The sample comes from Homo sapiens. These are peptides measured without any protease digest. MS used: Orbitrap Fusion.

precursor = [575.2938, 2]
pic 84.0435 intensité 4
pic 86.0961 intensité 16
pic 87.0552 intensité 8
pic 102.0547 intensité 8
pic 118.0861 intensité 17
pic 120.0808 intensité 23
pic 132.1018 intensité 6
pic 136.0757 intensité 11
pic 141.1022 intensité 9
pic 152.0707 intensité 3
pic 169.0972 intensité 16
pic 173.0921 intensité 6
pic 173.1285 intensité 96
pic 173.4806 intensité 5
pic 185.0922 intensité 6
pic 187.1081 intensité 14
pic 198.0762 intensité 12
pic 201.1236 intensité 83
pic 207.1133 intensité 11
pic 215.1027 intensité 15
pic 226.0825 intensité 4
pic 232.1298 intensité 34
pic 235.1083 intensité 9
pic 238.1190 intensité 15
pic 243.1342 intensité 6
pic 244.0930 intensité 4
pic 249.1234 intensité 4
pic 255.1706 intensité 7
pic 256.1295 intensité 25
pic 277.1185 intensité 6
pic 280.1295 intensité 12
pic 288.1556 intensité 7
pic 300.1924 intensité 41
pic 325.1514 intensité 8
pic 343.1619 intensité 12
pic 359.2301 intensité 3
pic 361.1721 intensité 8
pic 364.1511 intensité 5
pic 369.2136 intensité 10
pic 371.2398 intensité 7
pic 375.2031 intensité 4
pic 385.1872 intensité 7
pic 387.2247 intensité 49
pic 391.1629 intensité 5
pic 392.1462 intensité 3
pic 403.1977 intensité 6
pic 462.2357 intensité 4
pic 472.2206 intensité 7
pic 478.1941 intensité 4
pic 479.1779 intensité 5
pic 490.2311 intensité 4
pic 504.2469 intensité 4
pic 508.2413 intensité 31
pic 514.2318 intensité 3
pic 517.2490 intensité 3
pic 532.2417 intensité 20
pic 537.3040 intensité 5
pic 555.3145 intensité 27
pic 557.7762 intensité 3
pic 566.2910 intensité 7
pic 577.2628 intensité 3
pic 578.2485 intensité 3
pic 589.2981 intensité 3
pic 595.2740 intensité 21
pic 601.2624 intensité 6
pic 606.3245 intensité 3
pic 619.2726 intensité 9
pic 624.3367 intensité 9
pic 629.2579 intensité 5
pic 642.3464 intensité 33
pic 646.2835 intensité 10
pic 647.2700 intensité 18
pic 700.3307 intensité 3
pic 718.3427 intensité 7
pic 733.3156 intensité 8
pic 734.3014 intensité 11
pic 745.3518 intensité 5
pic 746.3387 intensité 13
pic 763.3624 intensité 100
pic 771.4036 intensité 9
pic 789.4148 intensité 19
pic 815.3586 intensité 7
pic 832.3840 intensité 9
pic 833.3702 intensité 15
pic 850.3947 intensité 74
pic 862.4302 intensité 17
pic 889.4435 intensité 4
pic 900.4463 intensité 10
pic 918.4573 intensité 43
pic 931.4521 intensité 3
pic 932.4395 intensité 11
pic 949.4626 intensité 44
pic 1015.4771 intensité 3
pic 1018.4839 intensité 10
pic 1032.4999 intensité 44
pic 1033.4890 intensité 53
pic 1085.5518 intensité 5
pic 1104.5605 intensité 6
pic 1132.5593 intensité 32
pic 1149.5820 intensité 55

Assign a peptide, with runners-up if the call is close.
SLVSPASFENV
Est. probability: 0.99

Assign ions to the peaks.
{"Imm-E-H2O": 84.0435, "Imm-L/I": 86.0961, "Imm-N": 87.0552, "Imm-E": 102.0547, "y1": 118.0861, "Imm-F": 120.0808, "internal-PA-CO": 141.1022, "internal-PA": 169.0972, "a2": 173.1285, "internal-SP": 185.0922, "internal-VS": 187.1081, "b2": 201.1236, "internal-SF-CO": 207.1133, "y2-NH3": 215.1027, "internal-EN-H2O": 226.0825, "y2": 232.1298, "internal-SF": 235.1083, "internal-SPA-H2O": 238.1190, "internal-EN": 244.0930, "internal-FE-CO": 249.1234, "internal-SPA": 256.1295, "internal-FE": 277.1185, "b3": 300.1924, "y3-H2O": 343.1619, "a4": 359.2301, "y3": 361.1721, "internal-SFE": 364.1511, "b4-H2O": 369.2136, "b4": 387.2247, "internal-FEN": 391.1629, "internal-PASF": 403.1977, "internal-SFEN": 478.1941, "y4-H2O": 490.2311, "y4": 508.2413, "internal-PASFE": 532.2417, "b6-H2O": 537.3040, "b6": 555.3145, "precursor-H2O 2+": 566.2910, "y5-H2O": 577.2628, "y5-NH3": 578.2485, "y5": 595.2740, "b7-H2O": 624.3367, "b7": 642.3464, "internal-PASFEN": 646.2835, "y7-H2O": 745.3518, "y7-NH3": 746.3387, "y7": 763.3624, "b8-H2O": 771.4036, "b8": 789.4148, "y8-H2O": 832.3840, "y8-NH3": 833.3702, "y8": 850.3947, "b9-H2O": 900.4463, "b9": 918.4573, "y9-H2O": 931.4521, "y9-NH3": 932.4395, "y9": 949.4626, "b10-NH3": 1015.4771, "b10": 1032.4999, "precursor": 1149.5820}